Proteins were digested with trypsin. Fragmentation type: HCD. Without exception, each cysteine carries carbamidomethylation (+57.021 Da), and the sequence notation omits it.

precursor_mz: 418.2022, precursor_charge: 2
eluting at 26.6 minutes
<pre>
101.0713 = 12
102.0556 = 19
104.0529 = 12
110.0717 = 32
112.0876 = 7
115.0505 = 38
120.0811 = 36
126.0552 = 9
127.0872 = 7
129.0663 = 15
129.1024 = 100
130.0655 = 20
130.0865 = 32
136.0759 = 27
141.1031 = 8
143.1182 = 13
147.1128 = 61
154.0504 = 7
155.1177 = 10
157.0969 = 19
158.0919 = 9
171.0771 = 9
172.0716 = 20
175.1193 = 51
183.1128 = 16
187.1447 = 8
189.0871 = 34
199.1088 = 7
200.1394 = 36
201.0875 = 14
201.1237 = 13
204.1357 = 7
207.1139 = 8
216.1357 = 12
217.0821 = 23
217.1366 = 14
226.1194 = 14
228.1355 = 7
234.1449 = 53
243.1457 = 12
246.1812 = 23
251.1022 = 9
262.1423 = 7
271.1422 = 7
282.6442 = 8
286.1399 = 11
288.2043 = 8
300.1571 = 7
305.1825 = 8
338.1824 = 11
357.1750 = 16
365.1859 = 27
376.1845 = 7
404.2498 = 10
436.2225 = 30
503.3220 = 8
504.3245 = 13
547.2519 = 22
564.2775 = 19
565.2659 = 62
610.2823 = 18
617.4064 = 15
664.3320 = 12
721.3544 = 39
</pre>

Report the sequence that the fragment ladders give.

A neutral mass of 834.390 Da follows from the precursor at m/z 418.2022 with charge 2+.

y ions: C-terminus first, starting mass water plus a proton (19.018):
y1 147.1128: +128.0950 = K
y2 234.1449: +87.0321 = S
y3 365.1859: +131.0410 = M
y4 436.2225: +71.0366 = A
y5 565.2659: +129.0434 = E
y6 664.3320: +99.0661 = V
y7 721.3544: +57.0224 = G
MH+ - last y ion: 114.04 = possibly N, or G + G

Stepping through the b ions from the N-terminus, beginning from a proton (1.007):
b? 115.0505: +114.0432 = possibly N, or G + G
b? 172.0716: +57.0211 = G
b? 271.1422: +99.0706 = V

These steps get as far as (114.0432 Da)GVEAMSK, leaving the gaps open.

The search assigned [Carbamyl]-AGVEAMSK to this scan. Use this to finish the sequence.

114.0432: [Carbamyl]-A, 114.043 by calculation
Peptide mass: 834.391 Da (calculated).

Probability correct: 99%
Peaks accounted for: 129.1024 -> y1-H2O, 565.2659 -> y5, 147.1128 -> y1, 234.1449 -> y2, 721.3544 -> y7, 115.0505 -> b1, 130.0865 -> y1-NH3, 436.2225 -> y4, 365.1859 -> y3, 547.2519 -> y5-H2O, 172.0716 -> b2, 102.0556 -> immonium E, 357.1750 -> internal-GVEA, 243.1457 -> a3, 664.3320 -> y6, 104.0529 -> immonium M, 216.1357 -> y2-H2O, 286.1399 -> internal-GVE, 271.1422 -> b3, 300.1571 -> internal-VEA